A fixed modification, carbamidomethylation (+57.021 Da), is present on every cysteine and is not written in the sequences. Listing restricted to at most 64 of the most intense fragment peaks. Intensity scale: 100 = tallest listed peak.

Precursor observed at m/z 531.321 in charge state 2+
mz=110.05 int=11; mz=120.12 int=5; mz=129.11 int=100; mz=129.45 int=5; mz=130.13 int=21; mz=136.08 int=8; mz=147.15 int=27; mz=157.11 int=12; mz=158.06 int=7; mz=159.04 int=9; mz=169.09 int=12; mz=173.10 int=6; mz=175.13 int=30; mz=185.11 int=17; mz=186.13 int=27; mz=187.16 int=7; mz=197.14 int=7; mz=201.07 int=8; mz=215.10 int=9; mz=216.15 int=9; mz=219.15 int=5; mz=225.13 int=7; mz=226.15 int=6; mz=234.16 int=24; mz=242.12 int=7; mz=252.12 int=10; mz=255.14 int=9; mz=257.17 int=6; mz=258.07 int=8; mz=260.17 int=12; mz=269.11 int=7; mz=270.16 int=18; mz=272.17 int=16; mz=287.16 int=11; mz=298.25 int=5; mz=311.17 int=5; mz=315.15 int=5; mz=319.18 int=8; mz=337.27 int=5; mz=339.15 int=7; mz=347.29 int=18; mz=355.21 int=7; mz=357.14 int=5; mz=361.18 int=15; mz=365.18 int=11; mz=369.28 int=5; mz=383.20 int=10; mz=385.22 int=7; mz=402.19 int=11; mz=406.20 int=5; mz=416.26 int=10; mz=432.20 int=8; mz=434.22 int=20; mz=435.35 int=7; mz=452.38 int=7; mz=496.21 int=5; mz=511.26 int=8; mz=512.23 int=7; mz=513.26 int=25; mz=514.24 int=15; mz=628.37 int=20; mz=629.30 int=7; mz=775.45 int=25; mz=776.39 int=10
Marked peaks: y1 +K 147.15 | y2 +L 260.17 | y3 +T 361.18 | y4 +A 432.20 | y6 +VP 628.37 | y7 +F 775.45 | y8(2+) +K 452.38 | b2 +TG 159.04 | b3 +K 287.16 | b4 +F 434.22 | y1-18 129.11 | y2-18 242.12 | y5-18 511.26 | b3-18 269.11 | b3-17 270.16 | b4-18 416.26 | a4 406.20 | imm F 120.12 | b4 isotope 435.35 | y6 isotope 629.30 | y7 isotope 776.39
Potential peptides: {"TGKFVPATLK": 0.99}
Monoisotopic mass: 1060.6281 Da
Bonds covered: 7 of 9
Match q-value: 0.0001
From protein: Antigen 43 (flu, P39180)
Residues: 591-600

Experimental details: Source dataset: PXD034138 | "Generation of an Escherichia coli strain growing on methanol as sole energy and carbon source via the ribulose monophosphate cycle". The sample is from Escherichia coli. Conditions of this sample: material: cells. The protease here was trypsin. Acquisition instrument: Orbitrap Fusion Lumos. Fragment tolerance: 0.5 m/z.